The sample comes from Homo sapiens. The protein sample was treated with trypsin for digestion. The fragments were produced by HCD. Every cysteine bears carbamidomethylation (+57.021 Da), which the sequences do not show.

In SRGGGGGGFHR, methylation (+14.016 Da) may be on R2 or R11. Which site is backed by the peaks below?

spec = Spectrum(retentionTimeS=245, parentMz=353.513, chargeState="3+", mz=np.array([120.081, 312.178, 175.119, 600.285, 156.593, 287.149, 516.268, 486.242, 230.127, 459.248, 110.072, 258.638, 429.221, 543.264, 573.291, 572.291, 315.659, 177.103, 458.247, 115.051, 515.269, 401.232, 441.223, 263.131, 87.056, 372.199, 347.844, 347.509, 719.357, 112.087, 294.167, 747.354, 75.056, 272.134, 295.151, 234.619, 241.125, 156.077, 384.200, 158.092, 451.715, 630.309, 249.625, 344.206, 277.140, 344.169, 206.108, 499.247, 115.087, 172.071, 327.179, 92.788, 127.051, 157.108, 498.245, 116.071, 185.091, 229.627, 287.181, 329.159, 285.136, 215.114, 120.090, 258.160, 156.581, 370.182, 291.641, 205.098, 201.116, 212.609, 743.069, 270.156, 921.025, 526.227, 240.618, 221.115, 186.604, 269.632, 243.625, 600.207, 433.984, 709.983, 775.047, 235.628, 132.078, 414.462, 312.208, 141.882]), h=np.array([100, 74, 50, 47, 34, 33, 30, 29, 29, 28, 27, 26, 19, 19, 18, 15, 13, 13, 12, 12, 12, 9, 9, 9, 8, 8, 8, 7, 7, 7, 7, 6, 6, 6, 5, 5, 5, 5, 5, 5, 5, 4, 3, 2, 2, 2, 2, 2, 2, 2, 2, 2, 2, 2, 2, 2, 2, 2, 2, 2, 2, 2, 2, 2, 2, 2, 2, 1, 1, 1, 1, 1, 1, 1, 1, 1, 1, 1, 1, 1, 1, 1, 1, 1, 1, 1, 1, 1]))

Localization to R2 is in line with y(1) at 175.119, y(2) at 312.178 and b(8) at 600.285; localization to R11 is not. SR[Methyl]GGGGGGFHR, modified at R2.

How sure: firm
Fragment matches:
  175.119 y(1)
  312.178 y(2)
  156.593 y(2)^2
  459.248 y(3)
  230.127 y(3)^2
  516.268 y(4)
  258.638 y(4)^2
  573.291 y(5)
  287.149 y(5)^2
  630.309 y(6)
  315.659 y(6)^2
  344.169 y(7)^2
  158.092 b(3)^2
  372.199 b(4)
  186.604 b(4)^2
  429.221 b(5)
  215.114 b(5)^2
  486.242 b(6)
  243.625 b(6)^2
  543.264 b(7)
  272.134 b(7)^2
  600.285 b(8)
  747.354 b(9)
  157.108 y(1)-H2O
  294.167 y(2)-H2O
  295.151 y(2)-NH3
  499.247 y(4)-NH3
  206.108 b(5)-H2O^2
  234.619 b(6)-H2O^2
  263.131 b(7)-H2O^2
  291.641 b(8)-H2O^2
  287.181 a(3)
  344.206 a(4)
  458.247 a(6)
  515.269 a(7)
  572.291 a(8)
  719.357 a(9)
  347.509 precursor-H2O^3
  87.056 internal-GG-CO
  115.051 internal-GG
  172.071 internal-GGG
  177.103 internal-GF-CO
  205.098 internal-GF
  285.136 internal-FH
  110.072 Imm-H
  112.087 Imm-R-NH3
  120.081 Imm-F
  347.844 precursor-H2O^3 isotope